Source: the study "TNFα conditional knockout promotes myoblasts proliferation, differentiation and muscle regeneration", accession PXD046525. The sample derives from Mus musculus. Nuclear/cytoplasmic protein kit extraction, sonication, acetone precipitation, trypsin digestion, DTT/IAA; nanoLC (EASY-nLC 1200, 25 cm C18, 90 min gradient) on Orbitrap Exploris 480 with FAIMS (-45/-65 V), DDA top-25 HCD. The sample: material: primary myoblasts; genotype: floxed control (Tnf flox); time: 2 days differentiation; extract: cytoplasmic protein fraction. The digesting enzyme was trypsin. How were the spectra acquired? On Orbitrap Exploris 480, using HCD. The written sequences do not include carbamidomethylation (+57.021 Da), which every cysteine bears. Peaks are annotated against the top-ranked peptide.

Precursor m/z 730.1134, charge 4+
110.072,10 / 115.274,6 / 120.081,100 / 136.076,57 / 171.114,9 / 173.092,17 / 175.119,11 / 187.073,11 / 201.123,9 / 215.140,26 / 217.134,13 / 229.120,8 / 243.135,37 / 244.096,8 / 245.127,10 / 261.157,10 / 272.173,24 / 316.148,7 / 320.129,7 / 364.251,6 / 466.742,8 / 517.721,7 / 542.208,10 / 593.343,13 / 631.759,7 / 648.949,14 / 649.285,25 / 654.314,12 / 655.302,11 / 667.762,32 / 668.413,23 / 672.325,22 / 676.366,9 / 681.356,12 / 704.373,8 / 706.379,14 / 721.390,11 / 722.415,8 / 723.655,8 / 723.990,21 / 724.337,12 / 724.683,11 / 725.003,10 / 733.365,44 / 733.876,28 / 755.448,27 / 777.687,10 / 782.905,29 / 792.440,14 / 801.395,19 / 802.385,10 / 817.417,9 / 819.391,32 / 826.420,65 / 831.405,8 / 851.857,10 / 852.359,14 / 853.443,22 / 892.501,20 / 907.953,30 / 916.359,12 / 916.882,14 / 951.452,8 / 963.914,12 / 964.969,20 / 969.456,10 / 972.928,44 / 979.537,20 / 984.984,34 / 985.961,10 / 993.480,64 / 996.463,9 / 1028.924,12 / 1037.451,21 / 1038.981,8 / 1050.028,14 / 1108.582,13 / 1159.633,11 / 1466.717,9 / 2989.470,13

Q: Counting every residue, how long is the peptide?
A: 26 amino acid residues.

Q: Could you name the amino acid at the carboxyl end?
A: The residue is arginine (R).

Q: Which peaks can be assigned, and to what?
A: 175.119 = y1 +R, 272.173 = y2 +P, 668.413 = y6, 755.448 = y7 +S, 892.501 = y8 +H, 979.537 = y9 +S, 1108.582 = y10 +E, 733.365 = y13^2 +DEL, 782.905 = y14^2 +V, 826.420 = y15^2 +S, 907.953 = y16^2 +Y, 964.969 = y17^2 +N, 993.480 = y18^2 +G, 1050.028 = y19^2 +L, 244.096 = b2 +QD, 672.325 = b6, 819.391 = b7 +F, 817.417 = y15-H2O^2, 984.984 = y18-NH3^2, 542.208 = b5-NH3, 654.314 = b6-H2O, 655.302 = b6-NH3, 171.114 = internal LG, 201.123 = internal SI, 215.140 = internal EL-CO, 229.120 = internal ID, 243.135 = internal EL, 110.072 = imm H, 120.081 = imm F, 136.076 = imm Y

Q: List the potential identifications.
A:
1. QDSIDLFLGNYSVDELESHSPLSVPR (prob. 99%)

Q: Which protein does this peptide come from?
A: Phosphatidylinositol-3-phosphatase SAC1 (Sacm1l, Q9EP69), residues 492 to 517.

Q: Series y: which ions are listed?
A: y1, y2, y6, y7, y8, y9, y10, y13, y14, y15, y16, y17, y18 and y19.

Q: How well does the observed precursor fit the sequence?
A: The calculated m/z is 730.1108, so the error is +3.5 ppm.

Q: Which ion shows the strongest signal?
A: The signal at m/z 120.081 corresponds to imm F, namely the immonium ion of phenylalanine.